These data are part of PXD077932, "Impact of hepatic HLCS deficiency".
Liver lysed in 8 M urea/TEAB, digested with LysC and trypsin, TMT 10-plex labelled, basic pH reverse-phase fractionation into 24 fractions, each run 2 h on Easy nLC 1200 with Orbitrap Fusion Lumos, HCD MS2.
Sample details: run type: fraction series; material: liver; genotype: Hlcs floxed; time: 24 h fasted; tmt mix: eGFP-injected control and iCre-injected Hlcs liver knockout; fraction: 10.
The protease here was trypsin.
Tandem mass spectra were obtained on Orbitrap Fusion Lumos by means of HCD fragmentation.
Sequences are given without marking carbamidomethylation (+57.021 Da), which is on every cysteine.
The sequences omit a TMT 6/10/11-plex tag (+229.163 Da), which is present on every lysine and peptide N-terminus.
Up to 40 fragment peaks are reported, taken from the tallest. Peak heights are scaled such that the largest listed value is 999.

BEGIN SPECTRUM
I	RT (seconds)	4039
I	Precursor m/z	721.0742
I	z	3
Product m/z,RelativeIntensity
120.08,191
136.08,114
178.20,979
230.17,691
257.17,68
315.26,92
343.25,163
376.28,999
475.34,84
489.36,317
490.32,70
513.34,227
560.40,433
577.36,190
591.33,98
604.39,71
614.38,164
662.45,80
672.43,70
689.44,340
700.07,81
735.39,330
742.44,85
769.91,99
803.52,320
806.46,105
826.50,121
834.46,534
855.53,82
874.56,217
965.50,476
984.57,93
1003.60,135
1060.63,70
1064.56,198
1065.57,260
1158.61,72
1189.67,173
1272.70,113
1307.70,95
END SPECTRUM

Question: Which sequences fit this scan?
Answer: VFDSGVMVIELQTHK
Confidence in the match: firm, 99%
Runners-up: none

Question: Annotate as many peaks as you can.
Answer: F immonium 120.08, intact tag 230.17, y2^2 257.17, y1 376.28, y2 513.34, b3 591.33, y3 614.38, b5 735.39, y4 742.44, a6 806.46, b6 834.46, y5 855.53, b7 965.50, y6 984.57, b8 1064.56, b8 iso1 1065.57

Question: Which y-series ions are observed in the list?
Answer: y1, y2, y3, y4, y5 and y6.

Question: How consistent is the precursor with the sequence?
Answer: The error is -0.5 ppm relative to the theoretical m/z of 721.0746.

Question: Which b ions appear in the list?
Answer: b3, b5, b6, b7 and b8.

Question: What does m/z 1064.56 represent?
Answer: The annotation at m/z 1064.56 is b8, which stands for the first 8 residues (VFDSGVMV), charge 1+.